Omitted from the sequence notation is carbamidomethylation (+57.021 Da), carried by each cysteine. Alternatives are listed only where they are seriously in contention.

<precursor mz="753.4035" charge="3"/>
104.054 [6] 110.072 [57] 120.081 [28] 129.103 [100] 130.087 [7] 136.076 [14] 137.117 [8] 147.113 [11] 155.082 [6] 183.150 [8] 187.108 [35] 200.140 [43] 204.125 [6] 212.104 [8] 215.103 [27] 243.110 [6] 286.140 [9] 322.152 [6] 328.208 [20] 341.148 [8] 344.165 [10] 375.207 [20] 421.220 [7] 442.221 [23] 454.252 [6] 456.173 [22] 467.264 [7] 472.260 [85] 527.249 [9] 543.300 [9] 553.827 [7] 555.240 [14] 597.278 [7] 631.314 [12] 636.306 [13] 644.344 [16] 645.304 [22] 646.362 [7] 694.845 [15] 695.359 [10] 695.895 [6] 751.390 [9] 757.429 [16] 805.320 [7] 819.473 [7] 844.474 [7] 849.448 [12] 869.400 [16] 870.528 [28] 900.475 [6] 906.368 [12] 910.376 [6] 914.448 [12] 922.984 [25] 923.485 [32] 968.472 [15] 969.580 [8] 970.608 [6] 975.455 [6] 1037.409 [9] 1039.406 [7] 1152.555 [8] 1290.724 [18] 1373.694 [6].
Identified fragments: y1 at 147.113 | y3 at 375.207 | y4 at 472.260 | y5 at 543.300 | y6 at 644.344 | y7 at 757.429 | y9 at 969.580 | y10 2+ at 553.827 | y12 at 1290.724 | y17 2+ at 922.984 | b2 at 215.103 | b3 at 286.140 | b8 at 869.400 | b9 at 968.472 | b11 at 1152.555 | b12 2+ at 645.304 | b13 2+ at 694.845 | b14 2+ at 751.390 | y1-H2O at 129.103 | y1-NH3 at 130.087 | y4-H2O at 454.252 | b12-H2O 2+ at 636.306 | b16-H2O 2+ at 849.448 | a2 at 187.108 | int. AK at 200.140 | int. PN at 212.104 | int. PSH at 322.152 | int. PNE at 341.148 | int. VPSH at 421.220 | int. PNED at 456.173 | int. PNEDV at 555.240 | imm M at 104.054 | imm H at 110.072 | y17 2+ M+1 at 923.485
Ranking:
  DVAKPNEDVPSHVLITAPPMK (99%)
Modified residues: none
Molecular formula: C100H164N26O31S
Theoretical neutral mass: 2257.1777 Da
Error: +4.9 ppm
Species: Homo sapiens

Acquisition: Sample origin: Homo sapiens. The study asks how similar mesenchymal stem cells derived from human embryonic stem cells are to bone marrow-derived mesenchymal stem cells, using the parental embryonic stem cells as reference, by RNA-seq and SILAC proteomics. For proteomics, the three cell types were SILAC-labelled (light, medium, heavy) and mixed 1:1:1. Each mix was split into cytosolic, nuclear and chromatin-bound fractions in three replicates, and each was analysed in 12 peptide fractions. Sample conditions: material: cultured cells; method: SILAC triplex (light, medium, heavy), Q Exactive HCD DDA; mixed cell types: embryonic stem cells, embryonic stem cell-derived MSC, bone marrow-derived MSC; extract: chromatin-bound protein fraction; fraction: 4. The digestion used trypsin. Dissociation method: HCD.